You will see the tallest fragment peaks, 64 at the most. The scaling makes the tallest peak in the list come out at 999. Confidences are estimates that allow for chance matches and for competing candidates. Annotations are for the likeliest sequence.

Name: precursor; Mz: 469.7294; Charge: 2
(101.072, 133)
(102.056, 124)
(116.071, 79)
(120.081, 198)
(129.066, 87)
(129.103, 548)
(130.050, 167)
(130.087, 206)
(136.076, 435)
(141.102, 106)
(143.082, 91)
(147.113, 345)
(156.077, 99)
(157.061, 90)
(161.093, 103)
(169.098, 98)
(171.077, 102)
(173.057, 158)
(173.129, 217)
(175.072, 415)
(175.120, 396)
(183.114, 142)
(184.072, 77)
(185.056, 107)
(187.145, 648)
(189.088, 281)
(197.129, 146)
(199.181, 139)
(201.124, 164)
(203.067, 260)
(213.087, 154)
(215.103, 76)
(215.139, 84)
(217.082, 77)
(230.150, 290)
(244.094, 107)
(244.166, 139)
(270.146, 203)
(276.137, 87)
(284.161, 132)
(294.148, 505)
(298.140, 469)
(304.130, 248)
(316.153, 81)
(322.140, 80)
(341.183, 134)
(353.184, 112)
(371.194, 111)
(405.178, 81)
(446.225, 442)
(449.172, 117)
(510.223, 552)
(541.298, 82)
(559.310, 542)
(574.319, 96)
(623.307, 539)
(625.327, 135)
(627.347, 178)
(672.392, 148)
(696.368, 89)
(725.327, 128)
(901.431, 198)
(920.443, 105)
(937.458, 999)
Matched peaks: {"y1 +K": 147.113, "y2 +M[Oxidation]": 294.148, "y4 +SE": 510.223, "y5 +L": 623.307, "b2 +DS": 203.067, "b3 +I": 316.153, "y1-H2O": 129.103, "y1-NH3": 130.087, "y2-CH4SO": 230.150, "y2-H2O": 276.137, "y3-H2O": 405.178, "y4-CH4SO": 446.225, "y5-CH4SO": 559.310, "y6-CH4SO": 672.392, "b2-H2O": 185.056, "b3-H2O": 298.140, "a2": 175.072, "E immonium": 102.056}
Suggested sequence: DSILSEM[Oxidation]K
Match probability: 0.99
Mods: oxidation on M7 | Error: +1.7 ppm | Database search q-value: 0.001

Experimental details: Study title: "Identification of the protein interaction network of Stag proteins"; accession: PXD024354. Sampled organism(s): Homo sapiens. The sample: strain: HCT116 RAD21-mAID-mClover OsTIR1; material: chromatin-bound protein immunoprecipitate. Digestion protease: trypsin. Measured on Q Exactive. Fragments with a clear isotope pattern were recalculated as singly charged ions.